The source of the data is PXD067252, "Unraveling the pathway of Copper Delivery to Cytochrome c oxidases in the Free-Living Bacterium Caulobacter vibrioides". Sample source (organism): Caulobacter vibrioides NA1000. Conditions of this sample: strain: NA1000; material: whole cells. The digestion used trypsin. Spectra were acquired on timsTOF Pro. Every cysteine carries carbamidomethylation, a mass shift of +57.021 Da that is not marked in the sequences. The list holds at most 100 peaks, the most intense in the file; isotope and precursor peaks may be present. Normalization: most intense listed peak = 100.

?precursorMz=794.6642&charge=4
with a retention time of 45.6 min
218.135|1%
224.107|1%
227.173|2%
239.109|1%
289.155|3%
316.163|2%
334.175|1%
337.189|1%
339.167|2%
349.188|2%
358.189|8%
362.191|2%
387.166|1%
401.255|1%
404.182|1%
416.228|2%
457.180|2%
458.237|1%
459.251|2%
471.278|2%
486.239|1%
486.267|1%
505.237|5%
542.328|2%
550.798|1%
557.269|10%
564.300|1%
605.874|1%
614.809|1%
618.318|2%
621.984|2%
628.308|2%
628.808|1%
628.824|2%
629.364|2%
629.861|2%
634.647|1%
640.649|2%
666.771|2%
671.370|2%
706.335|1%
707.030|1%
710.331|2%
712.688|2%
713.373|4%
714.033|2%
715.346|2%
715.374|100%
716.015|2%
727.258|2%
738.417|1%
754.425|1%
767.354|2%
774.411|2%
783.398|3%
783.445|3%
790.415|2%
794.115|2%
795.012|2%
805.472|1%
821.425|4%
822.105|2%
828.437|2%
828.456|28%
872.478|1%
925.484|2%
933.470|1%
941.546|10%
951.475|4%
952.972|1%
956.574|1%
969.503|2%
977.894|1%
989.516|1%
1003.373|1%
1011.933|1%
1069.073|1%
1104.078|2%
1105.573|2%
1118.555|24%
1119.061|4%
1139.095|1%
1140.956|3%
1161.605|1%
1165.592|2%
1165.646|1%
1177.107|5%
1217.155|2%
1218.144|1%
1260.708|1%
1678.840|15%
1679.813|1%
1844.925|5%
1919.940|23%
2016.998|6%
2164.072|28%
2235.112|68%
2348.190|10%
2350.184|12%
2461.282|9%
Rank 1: LERPHEGVAHEYFLPSGPFAILPLTDNR [0.90]
PTMs: none
Elemental formula: C146H219N39O41
Calculated monoisotopic mass: 3174.6251 Da
Share of listed intensity explained: 69%
Neutral mass: 3174.628 Da
Fragment annotation:
316.163 internal-PFA
339.167 internal-PSGP
349.188 y(6)-H2O++
358.189 y(6)++
387.166 y(3)-NH3
404.182 y(3)
471.278 y(8)++
505.237 y(4)
557.269 internal-PSGPFA
618.318 y(5)
628.308 b(11)++
628.808 b(11)++ isotope
640.649 b(17)+++
715.374 y(6)
783.398 b(21)+++
790.415 precursor-NH3++++
828.456 y(7)
941.546 y(8)
951.475 b(17)-H2O++
989.516 b(9)
1165.592 b(21)-H2O++
1678.840 b(14)
1844.925 b(16)-H2O
1919.940 b(17)
2016.998 b(18)
2164.072 b(19)
2235.112 b(20)
2348.190 b(21)
2461.282 b(22)